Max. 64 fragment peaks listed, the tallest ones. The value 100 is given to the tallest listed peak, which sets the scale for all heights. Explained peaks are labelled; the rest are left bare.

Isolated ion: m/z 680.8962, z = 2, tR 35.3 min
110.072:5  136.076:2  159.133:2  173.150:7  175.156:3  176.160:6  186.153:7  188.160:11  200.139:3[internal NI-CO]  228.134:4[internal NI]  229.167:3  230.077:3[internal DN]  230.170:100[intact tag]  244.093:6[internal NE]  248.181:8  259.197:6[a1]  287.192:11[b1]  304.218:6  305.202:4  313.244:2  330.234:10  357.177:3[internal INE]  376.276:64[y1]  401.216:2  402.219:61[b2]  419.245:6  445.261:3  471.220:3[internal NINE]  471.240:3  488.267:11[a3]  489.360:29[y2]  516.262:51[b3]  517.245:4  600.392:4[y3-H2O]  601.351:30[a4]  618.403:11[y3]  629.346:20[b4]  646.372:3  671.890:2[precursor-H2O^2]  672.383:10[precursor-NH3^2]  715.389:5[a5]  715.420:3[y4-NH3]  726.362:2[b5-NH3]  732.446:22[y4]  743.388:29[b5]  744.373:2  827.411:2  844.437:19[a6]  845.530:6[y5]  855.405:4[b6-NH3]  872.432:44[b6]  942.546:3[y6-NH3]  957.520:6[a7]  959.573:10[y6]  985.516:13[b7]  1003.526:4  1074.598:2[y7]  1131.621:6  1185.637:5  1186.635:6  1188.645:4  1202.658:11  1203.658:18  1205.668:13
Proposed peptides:
* [TMT6plex]-GDNINEIK[TMT6plex] (0.99)
Molecular formula: C53[13C]8H103N13[15N]2O19
Precursor error: +1.1 ppm
Matched intensity: 78%
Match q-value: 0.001

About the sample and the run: The analysed material came from Plasmodium falciparum. The sample was digested using trypsin. Instrument used: Q Exactive. Fragmentation used: HCD.